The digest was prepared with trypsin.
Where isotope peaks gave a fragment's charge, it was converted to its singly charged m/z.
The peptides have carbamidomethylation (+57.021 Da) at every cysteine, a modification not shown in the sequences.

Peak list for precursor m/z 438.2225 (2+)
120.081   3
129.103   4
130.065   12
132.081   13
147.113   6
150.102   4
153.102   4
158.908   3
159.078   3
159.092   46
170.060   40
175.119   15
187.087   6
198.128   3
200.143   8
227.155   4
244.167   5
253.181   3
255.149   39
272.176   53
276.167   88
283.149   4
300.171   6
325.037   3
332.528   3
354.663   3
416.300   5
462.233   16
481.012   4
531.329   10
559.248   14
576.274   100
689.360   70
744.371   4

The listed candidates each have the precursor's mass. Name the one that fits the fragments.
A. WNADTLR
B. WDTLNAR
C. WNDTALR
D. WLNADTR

D. b and y ions matched: 2 for A, 2 for B, 2 for C and 6 for D.

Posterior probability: 98%
Peak assignments:
- 159.092: imm. W
- 175.119: y1
- 272.176: a2
- 276.167: y2
- 300.171: b2
- 462.233: y4
- 559.248: y5-NH3
- 576.274: y5
- 689.360: y6